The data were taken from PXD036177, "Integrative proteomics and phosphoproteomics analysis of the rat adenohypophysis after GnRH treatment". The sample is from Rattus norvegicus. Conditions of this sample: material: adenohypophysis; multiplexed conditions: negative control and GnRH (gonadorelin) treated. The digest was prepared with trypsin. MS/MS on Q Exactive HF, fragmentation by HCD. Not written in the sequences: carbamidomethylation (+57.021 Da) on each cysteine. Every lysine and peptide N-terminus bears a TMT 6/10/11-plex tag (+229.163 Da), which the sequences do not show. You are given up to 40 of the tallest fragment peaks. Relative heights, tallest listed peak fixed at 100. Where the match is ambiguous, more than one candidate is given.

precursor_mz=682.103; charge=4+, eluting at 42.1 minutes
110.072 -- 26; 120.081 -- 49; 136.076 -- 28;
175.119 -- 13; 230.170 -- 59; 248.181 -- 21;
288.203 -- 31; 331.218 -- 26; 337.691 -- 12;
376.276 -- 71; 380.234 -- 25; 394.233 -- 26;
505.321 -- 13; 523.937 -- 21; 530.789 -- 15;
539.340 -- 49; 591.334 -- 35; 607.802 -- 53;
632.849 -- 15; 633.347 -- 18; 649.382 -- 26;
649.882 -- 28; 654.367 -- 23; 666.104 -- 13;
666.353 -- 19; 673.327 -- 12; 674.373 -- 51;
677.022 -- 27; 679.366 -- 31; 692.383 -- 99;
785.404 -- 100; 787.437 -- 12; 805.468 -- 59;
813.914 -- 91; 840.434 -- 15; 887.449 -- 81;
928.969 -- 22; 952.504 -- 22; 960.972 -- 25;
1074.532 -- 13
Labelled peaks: 376.276 is y1; 539.340 is y2; 654.367 is y3; 840.434 is y5; 679.366 is y7++; 785.404 is y9++; 523.937 is y9+++; 813.914 is y10++; 887.449 is y11++; 960.972 is y12++; 331.218 is b1; 591.334 is b3; 692.383 is b4; 805.468 is b5; 952.504 is b6; 928.969 is y12-CH4SO++; 674.373 is b4-H2O; 666.104 is prec-CH4SO++++; 120.081 is F immonium; 136.076 is Y immonium; 230.170 is cleaved tag; 666.353 is prec-CH4SO++++ isotope
Proposed peptide: TPYTIM(ox)FGPDKCGEDYK
Match confidence: 0.99
Formula: C114[13C]12H192N23[15N]3O36S2; Intensity explained: 72%; Cleavages seen: 12 of 16; From protein: Calnexin (Canx, P35565); Species: Rattus norvegicus; Stretches of unproven order: P2-Y3, P9-D10, K11-C12, G13-E14